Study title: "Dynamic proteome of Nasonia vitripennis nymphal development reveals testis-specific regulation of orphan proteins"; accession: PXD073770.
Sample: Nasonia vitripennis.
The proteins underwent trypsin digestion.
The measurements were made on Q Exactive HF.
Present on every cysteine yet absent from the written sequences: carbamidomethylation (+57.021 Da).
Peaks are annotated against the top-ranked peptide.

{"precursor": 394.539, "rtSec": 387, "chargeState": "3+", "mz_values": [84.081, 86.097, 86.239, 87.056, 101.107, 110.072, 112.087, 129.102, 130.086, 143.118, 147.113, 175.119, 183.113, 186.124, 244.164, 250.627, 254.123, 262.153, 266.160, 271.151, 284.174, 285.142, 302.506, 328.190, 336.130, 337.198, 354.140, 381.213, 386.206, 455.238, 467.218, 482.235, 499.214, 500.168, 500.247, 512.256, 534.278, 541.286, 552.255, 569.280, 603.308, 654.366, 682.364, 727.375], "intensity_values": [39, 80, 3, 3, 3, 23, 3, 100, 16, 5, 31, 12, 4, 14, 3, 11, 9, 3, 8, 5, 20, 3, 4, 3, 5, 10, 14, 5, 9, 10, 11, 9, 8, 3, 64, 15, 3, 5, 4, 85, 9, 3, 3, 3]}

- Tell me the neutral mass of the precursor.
  It comes to 1180.595 Da, via (m/z − 1.00728) × 3.

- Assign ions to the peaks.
  147.113  y1
284.174  y2
500.247  y4
250.627  y4++
727.375  y7
534.278  y10++
271.151  b2
455.238  b4
512.256  b5
569.280  b6
285.142  b6++
682.364  b7
129.102  y1-H2O
130.086  y1-NH3
266.160  y2-H2O
482.235  y4-H2O
254.123  b2-NH3
552.255  b6-NH3
87.056  a1
541.286  a6
654.366  a7
336.130  int SEH-H2O
354.140  int SEH
84.081  imm K-NH3
86.097  imm L/I
101.107  imm K
110.072  imm H
112.087  imm R-NH3

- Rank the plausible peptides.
  NRPSGGISEHK
Conf.: high
Not ruled out: none in contention

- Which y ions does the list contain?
  y1, y2, y4, y7 and y10.